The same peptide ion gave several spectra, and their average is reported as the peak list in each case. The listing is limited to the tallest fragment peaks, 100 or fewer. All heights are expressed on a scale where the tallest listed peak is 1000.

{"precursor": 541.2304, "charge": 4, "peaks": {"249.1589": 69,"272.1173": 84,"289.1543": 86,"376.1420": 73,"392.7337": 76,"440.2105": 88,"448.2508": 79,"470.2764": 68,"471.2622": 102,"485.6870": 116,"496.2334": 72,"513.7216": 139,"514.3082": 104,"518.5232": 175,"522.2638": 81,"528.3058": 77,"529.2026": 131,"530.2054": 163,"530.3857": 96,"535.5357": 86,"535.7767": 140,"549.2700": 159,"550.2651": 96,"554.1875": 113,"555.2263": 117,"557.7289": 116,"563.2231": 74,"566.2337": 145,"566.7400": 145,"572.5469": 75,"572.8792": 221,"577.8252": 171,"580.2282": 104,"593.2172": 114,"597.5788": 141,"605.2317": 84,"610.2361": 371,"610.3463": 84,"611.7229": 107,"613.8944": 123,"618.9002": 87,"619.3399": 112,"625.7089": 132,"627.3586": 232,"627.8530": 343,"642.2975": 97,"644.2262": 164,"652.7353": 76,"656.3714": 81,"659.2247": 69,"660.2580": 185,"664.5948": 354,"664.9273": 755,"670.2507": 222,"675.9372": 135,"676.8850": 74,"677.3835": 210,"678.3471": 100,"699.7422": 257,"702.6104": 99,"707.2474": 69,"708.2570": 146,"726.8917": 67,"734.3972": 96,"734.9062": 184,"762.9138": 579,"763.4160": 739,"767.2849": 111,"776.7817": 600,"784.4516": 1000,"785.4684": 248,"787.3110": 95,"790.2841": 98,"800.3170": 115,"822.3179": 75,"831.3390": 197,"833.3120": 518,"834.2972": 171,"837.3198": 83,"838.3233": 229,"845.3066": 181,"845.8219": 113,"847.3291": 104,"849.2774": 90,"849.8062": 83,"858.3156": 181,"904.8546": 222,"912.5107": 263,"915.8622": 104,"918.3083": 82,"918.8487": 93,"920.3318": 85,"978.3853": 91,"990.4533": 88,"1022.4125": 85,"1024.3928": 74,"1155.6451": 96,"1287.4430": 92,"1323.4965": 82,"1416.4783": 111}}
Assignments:
440.2105,internal YLY
485.6870,y7++
529.2026,y8++
555.2263,y4
572.5469,y13+++
610.2361,y14+++
644.2262,y10++
664.5948,y15+++
664.9273,y15+++ 13C
670.2507,y5
699.7422,y11-NH3++
708.2570,y11++
776.7817,y12++
833.3120,y6
849.8062,y13-NH3++
858.3156,y13++
990.4533,b8
1287.4430,y10
Peptide: GLYLYHQDDSHYDDHFH (prob. 99%)
Modifications: none
Formula: C98H124N26O31
Intensity explained: 27%

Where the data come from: Species sampled: Zea mays. Fragmentation = CID.